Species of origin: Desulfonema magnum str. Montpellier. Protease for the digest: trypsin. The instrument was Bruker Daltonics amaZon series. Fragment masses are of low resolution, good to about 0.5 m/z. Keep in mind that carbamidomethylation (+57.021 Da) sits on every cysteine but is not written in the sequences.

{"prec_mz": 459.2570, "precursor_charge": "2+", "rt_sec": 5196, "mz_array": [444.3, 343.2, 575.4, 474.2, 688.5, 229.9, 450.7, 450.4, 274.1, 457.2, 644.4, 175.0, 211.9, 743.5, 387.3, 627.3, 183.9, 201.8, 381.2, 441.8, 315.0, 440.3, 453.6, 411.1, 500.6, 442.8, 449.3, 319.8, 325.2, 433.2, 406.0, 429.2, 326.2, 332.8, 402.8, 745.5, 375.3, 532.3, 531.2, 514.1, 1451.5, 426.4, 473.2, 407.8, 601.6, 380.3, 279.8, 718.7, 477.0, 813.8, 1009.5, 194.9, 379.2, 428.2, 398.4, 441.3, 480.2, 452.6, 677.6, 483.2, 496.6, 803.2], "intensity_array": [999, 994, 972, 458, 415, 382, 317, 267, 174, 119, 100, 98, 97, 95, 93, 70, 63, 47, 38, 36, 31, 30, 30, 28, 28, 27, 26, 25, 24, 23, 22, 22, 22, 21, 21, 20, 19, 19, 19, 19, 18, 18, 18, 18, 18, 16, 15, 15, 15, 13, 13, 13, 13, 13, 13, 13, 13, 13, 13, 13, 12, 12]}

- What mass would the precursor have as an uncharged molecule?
  916.499 Da, which is the difference m/z − 1.00728 multiplied by 2.

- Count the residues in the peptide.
  The peptide is 8 residues long.

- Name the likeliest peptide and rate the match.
  NDLMGLVR 99%

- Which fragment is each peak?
  175.0 -> y1 | 211.9 -> b2-H2O | 229.9 -> b2 | 274.1 -> y2 | 325.2 -> b3-H2O | 343.2 -> b3 | 387.3 -> y3 | 444.3 -> y4 | 450.7 -> prec-H2O++ | 457.2 -> b4-NH3 | 474.2 -> b4 | 531.2 -> b5 | 575.4 -> y5 | 627.3 -> b6-NH3 | 644.4 -> b6 | 688.5 -> y6 | 743.5 -> b7

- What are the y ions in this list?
  y1, y2, y3, y4, y5 and y6.